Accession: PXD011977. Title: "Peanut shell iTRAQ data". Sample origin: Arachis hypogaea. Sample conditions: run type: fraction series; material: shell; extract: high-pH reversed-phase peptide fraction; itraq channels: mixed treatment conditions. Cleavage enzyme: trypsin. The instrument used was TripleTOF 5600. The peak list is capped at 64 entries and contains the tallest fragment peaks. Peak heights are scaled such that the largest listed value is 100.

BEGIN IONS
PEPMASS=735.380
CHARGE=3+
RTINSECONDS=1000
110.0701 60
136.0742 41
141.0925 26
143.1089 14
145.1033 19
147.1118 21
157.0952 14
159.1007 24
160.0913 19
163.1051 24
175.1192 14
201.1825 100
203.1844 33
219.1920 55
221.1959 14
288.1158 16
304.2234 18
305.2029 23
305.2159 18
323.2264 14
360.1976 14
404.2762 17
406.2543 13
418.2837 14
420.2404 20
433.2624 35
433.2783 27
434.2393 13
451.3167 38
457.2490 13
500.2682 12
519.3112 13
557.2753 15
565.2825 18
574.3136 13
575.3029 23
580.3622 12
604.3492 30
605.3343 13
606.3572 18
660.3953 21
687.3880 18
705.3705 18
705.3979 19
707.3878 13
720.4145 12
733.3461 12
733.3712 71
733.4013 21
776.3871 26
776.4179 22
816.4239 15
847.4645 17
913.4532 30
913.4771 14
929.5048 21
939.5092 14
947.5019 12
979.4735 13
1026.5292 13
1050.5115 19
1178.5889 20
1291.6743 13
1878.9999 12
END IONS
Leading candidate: (itraq8)-DVAN(deam)AHIQAYEIPSASGR
Match confidence: 0.98
Modified residues: an iTRAQ 8-plex tag on the N-terminus and deamidation on N4
Chemical formula: C88[13C]7H150N27[15N]O32
Calculated mass: 2203.1176 Da
Matched intensity: 26%
Cleavages seen: 12 of 17
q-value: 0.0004
Precursor neutral mass: 2203.118 Da
Order not fixed by the main ion series: A3-N4, I12-A15, S16-G17
Interpreted peaks:
Imm-H	110.0701
Imm-Y	136.0742
b5	776.4179
y11	1178.5889
b1	420.2404
y3++	160.0913
y10	1050.5115
tag ion	305.2159
b4	705.3705
y7	687.3880
y6-NH3	557.2753
y8	816.4239
y1	175.1192
b6	913.4771
y9	979.4735
b2	519.3112
b6++	457.2490
y12	1291.6743